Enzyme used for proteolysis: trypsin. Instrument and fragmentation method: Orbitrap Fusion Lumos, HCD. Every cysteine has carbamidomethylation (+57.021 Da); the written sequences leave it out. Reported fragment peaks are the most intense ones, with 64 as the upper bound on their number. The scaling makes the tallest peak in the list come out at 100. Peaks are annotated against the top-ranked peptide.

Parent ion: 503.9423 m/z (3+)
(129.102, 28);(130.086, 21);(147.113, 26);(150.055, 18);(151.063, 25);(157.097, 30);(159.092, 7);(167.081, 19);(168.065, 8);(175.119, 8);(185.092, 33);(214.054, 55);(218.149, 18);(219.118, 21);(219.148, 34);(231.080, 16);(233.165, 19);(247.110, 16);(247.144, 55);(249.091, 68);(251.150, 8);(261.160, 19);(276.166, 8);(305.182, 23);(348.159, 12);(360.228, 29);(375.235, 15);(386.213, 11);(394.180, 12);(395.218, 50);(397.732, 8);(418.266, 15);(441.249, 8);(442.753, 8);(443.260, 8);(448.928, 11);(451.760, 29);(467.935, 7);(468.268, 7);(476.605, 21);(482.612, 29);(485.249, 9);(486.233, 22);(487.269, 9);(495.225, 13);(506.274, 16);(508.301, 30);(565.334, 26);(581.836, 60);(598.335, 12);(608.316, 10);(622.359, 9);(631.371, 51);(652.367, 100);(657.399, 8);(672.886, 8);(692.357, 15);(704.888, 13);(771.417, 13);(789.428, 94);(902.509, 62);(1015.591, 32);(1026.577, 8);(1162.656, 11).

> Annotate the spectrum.
147.11 -> y(1) +K, 218.15 -> y(2) +A, 305.18 -> y(3) +S, 418.27 -> y(4) +L, 565.33 -> y(5) +F, 652.37 -> y(6) +S, 789.43 -> y(7) +H, 395.22 -> y(7)²⁺, 902.51 -> y(8) +I, 451.76 -> y(8)²⁺, 1015.59 -> y(9) +I, 508.30 -> y(9)²⁺, 1162.66 -> y(10) +F, 581.84 -> y(10)²⁺, 631.37 -> y(11)²⁺ +V, 704.89 -> y(12)²⁺ +M(ox), 249.09 -> b(2) +TM(ox), 348.16 -> b(3) +V, 495.23 -> b(4) +F, 608.32 -> b(5) +I, 129.10 -> y(1)-H2O, 130.09 -> y(1)-NH3, 771.42 -> y(7)-H2O, 386.21 -> y(7)-H2O²⁺, 442.75 -> y(8)-H2O²⁺, 622.36 -> y(11)-H2O²⁺, 672.89 -> y(12)-CH4SO²⁺, 185.09 -> b(2)-CH4SO, 231.08 -> b(2)-H2O, 657.40 -> b(6)-CH4SO, 482.61 -> precursor-CH4SO³⁺, 219.12 -> internal M(ox)V-CO, 219.15 -> internal VF-CO, 233.17 -> internal FI-CO, 247.11 -> internal M(ox)V, 247.14 -> internal VF, 251.15 -> internal IH, 261.16 -> internal FI, 360.23 -> internal VFI, 394.18 -> internal M(ox)VF, 485.25 -> internal IHSF

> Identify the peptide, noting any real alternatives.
{"TM(ox)VFIIHSFLSAK": "99%"}

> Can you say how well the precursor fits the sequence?
A theoretical m/z of 503.9427 puts the error at -0.7 ppm.

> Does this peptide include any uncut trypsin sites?
No.